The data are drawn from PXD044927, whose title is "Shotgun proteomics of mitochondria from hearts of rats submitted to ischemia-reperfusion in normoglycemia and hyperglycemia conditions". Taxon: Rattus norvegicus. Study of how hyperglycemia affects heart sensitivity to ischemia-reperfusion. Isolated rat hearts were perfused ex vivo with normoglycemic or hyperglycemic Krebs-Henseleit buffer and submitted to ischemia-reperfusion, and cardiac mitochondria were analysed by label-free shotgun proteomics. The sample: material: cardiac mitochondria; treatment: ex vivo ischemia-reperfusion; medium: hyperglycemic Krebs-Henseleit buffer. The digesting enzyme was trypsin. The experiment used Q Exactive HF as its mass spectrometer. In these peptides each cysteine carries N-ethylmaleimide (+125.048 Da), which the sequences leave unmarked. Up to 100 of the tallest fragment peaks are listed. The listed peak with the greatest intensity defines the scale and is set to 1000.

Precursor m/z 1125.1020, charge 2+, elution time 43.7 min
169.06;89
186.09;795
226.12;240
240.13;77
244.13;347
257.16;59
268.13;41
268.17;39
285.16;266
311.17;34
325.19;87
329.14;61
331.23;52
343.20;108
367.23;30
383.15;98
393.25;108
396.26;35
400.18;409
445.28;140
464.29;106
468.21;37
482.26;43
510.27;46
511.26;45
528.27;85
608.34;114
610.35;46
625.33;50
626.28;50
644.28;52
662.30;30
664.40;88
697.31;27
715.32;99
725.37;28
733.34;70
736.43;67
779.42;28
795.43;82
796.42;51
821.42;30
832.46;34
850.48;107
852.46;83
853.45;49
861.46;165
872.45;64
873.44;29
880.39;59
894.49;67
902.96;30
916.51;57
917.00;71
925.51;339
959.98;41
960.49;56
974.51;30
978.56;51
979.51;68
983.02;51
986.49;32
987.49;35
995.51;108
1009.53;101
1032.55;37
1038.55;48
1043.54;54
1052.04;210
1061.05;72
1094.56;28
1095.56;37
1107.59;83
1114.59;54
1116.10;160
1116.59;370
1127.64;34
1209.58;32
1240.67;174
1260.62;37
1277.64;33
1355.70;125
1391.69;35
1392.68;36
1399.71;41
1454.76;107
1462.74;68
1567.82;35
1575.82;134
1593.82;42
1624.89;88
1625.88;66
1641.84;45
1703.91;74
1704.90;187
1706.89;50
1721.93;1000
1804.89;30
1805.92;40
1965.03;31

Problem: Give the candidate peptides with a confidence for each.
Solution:
  ANVDKPGLVDDFKNKYNALK (confidence 99%)

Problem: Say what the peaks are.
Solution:
331.23  y3
445.28  y4
608.34  y5
736.43  y6
850.48  y7
978.56  y8
1240.67  y10
1355.70  y11
1454.76  y12
1567.82  y13
1624.89  y14
1721.93  y15
861.46  y15^2
925.51  y16^2
1965.03  y17
983.02  y17^2
1032.55  y18^2
186.09  b2
285.16  b3
400.18  b4
528.27  b5
625.33  b6
795.43  b8
894.49  b9
1009.53  b10
1399.71  b13
1641.84  b15
821.42  b15^2
1804.89  b16
902.96  b16^2
959.98  b17^2
995.51  b18^2
1052.04  b19^2
1703.91  y15-H2O
1704.90  y15-NH3
852.46  y15-H2O^2
916.51  y16-H2O^2
917.00  y16-NH3^2
974.51  y17-NH3^2
169.06  b2-NH3
268.13  b3-NH3
383.15  b4-NH3
510.27  b5-H2O
986.49  b18-H2O^2
1043.54  b19-NH3^2
257.16  a3
1116.10  precursor-H2O^2
1116.59  precursor-NH3^2
244.13  int(DK)
268.17  int(PGL)
329.14  int(NVD)
343.20  int(VDK)
367.23  int(PGLV)
396.26  int(KPGL)
482.26  int(PGLVD)
960.49  b17^2 isotope